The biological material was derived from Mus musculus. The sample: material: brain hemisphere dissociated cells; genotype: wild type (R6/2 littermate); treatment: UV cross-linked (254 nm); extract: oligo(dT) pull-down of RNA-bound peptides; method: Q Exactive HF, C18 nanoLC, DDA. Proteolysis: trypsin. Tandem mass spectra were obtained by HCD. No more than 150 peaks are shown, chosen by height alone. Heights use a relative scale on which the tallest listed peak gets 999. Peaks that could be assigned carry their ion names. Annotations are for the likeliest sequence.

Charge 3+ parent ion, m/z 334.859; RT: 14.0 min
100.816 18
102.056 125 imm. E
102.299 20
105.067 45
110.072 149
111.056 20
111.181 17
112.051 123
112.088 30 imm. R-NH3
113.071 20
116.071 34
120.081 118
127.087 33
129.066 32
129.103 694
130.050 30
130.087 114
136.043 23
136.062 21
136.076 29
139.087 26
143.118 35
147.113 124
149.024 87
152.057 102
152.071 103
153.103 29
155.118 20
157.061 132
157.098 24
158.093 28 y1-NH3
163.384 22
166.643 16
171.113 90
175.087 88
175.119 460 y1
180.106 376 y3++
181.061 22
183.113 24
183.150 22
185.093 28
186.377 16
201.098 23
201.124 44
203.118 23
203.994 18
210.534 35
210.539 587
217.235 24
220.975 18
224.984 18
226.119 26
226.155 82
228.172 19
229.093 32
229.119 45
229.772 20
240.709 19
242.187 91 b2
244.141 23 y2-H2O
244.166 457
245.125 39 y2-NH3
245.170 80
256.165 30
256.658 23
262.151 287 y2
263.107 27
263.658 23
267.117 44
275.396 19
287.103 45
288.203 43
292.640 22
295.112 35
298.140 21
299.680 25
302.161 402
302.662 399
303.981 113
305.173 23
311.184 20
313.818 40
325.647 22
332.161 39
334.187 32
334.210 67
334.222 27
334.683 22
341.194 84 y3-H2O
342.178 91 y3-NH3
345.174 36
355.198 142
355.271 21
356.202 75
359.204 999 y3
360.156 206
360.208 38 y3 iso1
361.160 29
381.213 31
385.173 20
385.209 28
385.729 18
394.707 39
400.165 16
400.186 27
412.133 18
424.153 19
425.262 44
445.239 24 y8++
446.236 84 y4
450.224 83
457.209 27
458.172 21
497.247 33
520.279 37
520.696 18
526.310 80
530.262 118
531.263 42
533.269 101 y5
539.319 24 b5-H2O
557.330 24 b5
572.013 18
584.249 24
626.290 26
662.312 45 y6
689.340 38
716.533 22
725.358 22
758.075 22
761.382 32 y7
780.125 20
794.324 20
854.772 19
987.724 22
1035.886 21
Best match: LKVESSPSR [near certain]
Modified residues: none | Elemental formula: C42H75N13O15 | Intensity explained: 29% | Cleavages seen: 8 of 8 | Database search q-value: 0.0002 | Protein: Receptor-type tyrosine-protein phosphatase-like N (Ptprn, Q60673) | Position in protein: 753-761 | Protein's organism: Mus musculus